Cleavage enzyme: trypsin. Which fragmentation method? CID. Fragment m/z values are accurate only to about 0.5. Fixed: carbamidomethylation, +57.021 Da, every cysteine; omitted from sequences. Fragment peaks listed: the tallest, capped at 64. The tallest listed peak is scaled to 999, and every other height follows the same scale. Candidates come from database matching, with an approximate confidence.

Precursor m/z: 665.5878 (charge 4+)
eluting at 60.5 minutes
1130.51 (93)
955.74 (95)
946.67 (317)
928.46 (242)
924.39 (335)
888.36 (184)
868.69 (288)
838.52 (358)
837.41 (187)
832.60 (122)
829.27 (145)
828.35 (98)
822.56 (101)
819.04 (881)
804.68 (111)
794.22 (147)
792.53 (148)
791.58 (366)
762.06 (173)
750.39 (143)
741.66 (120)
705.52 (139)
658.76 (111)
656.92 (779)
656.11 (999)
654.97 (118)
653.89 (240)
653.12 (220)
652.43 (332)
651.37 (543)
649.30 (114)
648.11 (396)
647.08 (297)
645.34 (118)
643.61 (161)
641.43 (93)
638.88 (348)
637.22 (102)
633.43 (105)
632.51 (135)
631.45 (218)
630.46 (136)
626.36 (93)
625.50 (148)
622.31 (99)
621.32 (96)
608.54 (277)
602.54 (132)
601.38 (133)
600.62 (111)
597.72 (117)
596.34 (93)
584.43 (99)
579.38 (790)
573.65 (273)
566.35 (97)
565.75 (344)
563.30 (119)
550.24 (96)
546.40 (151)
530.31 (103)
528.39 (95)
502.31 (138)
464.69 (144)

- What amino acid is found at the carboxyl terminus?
  That is lysine (K).

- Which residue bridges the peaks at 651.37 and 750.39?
  The spacing comes out at 99.02. That corresponds to valine (V), residue mass 99.07.

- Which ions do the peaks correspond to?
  {"b5-H2O": 566.35, "b16+++": 579.38, "b5": 584.43, "y5": 651.37, "b13++": 705.52, "y6": 750.39, "b7-H2O": 791.58, "b7-H2O isotope": 792.53, "b15++": 819.04, "y7": 837.41, "b23+++": 838.52, "b16++ or y16++": 868.69, "y8": 924.39, "b18-H2O++": 946.67, "b18++": 955.74}

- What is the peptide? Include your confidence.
  - NKVLEPKDEPSATLNVSSVDCQTK	0.99

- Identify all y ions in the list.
  y5, y6, y7 and y8.

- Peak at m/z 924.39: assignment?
  Ion: y8. m/z: 924.39. Corresponds to the last 8 residues (SSVDCQTK), charge 1+.

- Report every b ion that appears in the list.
  b5, b13, b15, b16, b18 and b23.